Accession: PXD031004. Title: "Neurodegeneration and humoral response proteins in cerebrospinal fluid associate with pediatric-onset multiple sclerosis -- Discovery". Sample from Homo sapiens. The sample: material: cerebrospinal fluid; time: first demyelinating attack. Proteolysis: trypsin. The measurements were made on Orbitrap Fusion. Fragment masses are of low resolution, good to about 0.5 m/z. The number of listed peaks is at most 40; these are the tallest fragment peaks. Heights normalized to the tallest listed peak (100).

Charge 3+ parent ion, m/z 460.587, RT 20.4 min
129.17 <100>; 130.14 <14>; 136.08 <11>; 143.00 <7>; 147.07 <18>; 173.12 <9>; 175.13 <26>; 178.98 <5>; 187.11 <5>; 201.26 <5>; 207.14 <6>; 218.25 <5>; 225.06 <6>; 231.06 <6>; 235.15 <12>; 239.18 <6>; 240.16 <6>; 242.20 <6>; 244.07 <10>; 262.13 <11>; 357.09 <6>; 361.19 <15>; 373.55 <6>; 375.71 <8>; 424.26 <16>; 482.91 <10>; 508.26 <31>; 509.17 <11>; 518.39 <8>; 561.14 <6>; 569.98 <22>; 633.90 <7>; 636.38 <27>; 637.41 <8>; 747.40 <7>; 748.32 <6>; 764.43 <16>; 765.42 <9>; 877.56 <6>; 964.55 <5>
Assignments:
* 175.13 = y1
* 361.19 = y3
* 508.26 = y4
* 636.38 = y5
* 764.43 = y6
* 877.56 = y7
* 964.55 = y8
* 482.91 = y8^2+
* 518.39 = y9^2+
* 569.98 = y10^2+
* 633.90 = y11^2+
* 242.20 = b2
* 173.12 = b3^2+
* 747.40 = y6-17
* 509.17 = y4 M+1
* 637.41 = y5 M+1
* 765.42 = y6 M+1
Top candidate: LKCASLQKFGER
Estimated probability: 0.99
Mods: none; Molecular formula: C60H102N18O17S; Intensity explained: 45%; Bond coverage: 10 of 11; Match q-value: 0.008; Precursor neutral mass: 1378.739 Da